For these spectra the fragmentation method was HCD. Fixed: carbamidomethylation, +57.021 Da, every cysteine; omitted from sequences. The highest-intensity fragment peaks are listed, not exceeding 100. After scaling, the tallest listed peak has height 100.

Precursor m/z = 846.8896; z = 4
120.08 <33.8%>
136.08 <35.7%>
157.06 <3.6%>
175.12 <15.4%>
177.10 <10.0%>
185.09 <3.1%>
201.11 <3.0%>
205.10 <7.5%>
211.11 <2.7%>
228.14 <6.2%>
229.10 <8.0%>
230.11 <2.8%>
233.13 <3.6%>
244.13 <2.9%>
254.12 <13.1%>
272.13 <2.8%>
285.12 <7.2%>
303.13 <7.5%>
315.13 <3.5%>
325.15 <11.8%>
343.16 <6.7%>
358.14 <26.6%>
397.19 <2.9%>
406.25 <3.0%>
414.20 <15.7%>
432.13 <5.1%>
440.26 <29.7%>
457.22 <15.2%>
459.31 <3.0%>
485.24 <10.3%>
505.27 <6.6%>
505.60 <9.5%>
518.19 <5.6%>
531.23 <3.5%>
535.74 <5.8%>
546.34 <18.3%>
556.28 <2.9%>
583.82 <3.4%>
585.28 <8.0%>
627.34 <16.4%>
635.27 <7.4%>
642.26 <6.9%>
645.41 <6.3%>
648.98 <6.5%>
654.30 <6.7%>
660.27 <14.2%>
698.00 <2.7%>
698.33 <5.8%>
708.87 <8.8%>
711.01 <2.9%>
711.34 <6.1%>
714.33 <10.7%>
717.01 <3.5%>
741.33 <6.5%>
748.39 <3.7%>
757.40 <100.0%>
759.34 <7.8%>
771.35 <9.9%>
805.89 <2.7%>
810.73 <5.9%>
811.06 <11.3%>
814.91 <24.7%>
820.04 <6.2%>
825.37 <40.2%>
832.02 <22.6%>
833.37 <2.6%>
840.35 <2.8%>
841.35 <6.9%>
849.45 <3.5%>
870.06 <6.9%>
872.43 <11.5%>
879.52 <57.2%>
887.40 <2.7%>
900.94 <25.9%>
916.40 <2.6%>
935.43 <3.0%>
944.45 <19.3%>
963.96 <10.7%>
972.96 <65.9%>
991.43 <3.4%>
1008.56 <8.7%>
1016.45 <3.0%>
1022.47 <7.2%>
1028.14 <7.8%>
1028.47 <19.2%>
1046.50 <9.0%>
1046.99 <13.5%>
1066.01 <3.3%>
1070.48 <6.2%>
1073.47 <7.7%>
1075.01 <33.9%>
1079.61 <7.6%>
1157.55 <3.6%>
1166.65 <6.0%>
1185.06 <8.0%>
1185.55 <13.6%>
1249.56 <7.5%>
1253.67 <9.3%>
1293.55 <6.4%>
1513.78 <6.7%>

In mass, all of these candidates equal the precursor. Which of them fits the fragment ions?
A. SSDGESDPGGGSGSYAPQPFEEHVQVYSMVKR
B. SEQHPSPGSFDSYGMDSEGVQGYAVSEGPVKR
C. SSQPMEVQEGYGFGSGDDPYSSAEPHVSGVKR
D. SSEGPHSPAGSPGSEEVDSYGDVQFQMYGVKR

It's C: SSQPMEVQEGYGFGSGDDPYSSAEPHVSGVKR. Counting the matched b and y ions gives 1 for A, 1 for B, 37 for C and 2 for D.

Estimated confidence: near certain
Ions assigned:
immonium F: 120.08
immonium Y: 136.08
b(2)-18: 157.06
y(1): 175.12
int. GF-28: 177.10
int. PM-28: 201.11
int. GF: 205.10
int. VQ: 228.14
int. PM: 229.10
int. VSG: 244.13
b(3)-18: 285.12
b(3): 303.13
int. QEG: 315.13
int. PME: 358.14
int. VQEG: 414.20
y(8)^2+: 440.26
int. PMEV: 457.22
y(4): 459.31
y(14)^3+: 505.27
y(14)^3+ iso1: 505.60
b(5): 531.23
y(5): 546.34
y(11)^2+: 583.82
int. PMEVQ: 585.28
y(12)^2+: 627.34
int. PYSSAE: 635.27
b(6)-18: 642.26
y(6): 645.41
y(19)^3+: 648.98
b(6): 660.27
y(20)^3+: 698.00
y(13)^2+: 708.87
y(21)^3+: 717.01
b(7)-18: 741.33
y(14)-18^2+: 748.39
y(14)^2+: 757.40
b(7): 759.34
y(15)^2+: 814.91
y(16)^2+: 872.43
y(8): 879.52
b(8): 887.40
y(17)^2+: 900.94
y(18)^2+: 944.45
y(19)-18^2+: 963.96
y(19)^2+: 972.96
y(9): 1008.56
b(9): 1016.45
y(29)^3+: 1028.14
y(29)^3+ iso1: 1028.47
y(20)^2+: 1046.50
y(21)-18^2+: 1066.01
b(10): 1073.47
y(21)^2+: 1075.01
y(10): 1079.61
y(11): 1166.65
y(23)^2+: 1185.06
y(23)^2+ iso1: 1185.55
y(24)^2+: 1249.56
y(12): 1253.67
b(12): 1293.55
y(14): 1513.78